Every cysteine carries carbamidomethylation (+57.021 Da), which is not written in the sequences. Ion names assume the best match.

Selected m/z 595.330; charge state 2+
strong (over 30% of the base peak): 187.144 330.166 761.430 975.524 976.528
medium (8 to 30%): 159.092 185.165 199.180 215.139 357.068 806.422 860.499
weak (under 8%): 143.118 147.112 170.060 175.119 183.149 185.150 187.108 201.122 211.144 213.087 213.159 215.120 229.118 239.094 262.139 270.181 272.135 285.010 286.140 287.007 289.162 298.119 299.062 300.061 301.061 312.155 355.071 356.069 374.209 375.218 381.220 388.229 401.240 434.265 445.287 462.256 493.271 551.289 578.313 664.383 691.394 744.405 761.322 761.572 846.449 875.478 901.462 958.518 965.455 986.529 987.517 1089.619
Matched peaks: y(1) at 175.119, int. PL-28 at 183.149, a(2) at 187.144, int. ID-28 at 201.122, int. PL at 211.144, b(2) at 215.139, int. ID at 229.118, y(2)-17 at 272.135, y(2) at 289.162, b(3)-18 at 312.155, b(3) at 330.166, int. PLY at 374.209, y(6)^2 at 381.220, y(3) at 388.229, y(4) at 551.289, y(5) at 664.383, y(6)-17 at 744.405, y(6) at 761.430, y(7) at 860.499, y(8) at 975.524
Sequence: TIDVPLYVNR
Est. probability: 99%
Modifications: none
From protein: Uncharacterized protein (B9G79_01140, A0A1Z3N470)
Protein positions: 191-200
Species: Bdellovibrio bacteriovorus
Stretches of unproven order: T1-I2
Probably co-isolated: VIGLDIGSSSIK, 2+, precursor 594.85. Ions: y(1) at 147.112, b(2) at 213.159, b(3) at 270.181, y(6) at 578.313, y(7) at 691.394, y(8) at 806.422, y(10) at 976.528, y(11) at 1089.619

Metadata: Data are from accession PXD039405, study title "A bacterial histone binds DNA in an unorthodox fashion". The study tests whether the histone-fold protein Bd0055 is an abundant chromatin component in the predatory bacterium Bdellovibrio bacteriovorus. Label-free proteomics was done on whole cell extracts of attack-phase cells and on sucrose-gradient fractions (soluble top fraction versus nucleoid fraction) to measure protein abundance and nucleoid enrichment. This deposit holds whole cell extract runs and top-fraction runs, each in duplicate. The sample: organism: Bdellovibrio bacteriovorus; material: cells; extract: whole cell extract; method: Q Exactive, HCD, 120 min gradient. Enzyme used for proteolysis: trypsin. Fragmentation technique: HCD.